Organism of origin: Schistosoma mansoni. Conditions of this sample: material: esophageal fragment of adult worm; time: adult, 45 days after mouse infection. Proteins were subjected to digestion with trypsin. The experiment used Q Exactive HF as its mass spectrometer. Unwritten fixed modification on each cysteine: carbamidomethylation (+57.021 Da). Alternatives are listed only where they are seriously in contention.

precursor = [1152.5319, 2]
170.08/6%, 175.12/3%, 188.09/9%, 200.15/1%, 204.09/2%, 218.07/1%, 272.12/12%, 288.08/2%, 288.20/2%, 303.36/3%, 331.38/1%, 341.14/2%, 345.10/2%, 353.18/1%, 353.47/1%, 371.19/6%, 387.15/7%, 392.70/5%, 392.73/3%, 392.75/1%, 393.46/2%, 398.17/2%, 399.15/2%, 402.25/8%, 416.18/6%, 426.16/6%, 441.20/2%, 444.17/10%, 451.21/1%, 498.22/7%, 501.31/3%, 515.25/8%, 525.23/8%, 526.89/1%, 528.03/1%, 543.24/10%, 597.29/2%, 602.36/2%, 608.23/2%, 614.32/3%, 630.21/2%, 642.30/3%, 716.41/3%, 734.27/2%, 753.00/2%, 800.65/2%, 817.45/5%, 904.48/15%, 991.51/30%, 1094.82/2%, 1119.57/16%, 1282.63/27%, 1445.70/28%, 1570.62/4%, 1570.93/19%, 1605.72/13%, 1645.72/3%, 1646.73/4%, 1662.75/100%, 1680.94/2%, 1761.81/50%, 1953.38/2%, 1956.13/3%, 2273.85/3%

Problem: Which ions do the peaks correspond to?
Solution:
175.12  y1
288.20  y2
402.25  y3
501.31  y4
602.36  y5
716.41  y6
817.45  y7
904.48  y8
991.51  y9
1119.57  y10
1282.63  y11
1445.70  y12
1605.72  y13
1662.75  y14
1761.81  y15
272.12  b3
387.15  b4
444.17  b5
543.24  b6
642.30  b7
1645.72  y14-NH3
426.16  b5-H2O
525.23  b6-H2O
416.18  a5
515.25  a6
614.32  a7
288.08  GDD internal
345.10  GDDG internal
371.19  DGVV internal
1646.73  y14-NH3 iso1

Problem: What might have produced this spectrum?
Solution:
* VGDDGVVGCYYQSSTNTVNIR (prob. 0.99)

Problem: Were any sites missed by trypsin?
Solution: No, none.

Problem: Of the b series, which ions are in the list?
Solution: b3, b4, b5, b6 and b7.

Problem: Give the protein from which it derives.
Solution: Ceramidase (A0A3Q0KUG7), residues 49 to 69.

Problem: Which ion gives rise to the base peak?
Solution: m/z 1662.75 is identified as y14, representing the last 14 residues (GCYYQSSTNTVNIR), charge 1+.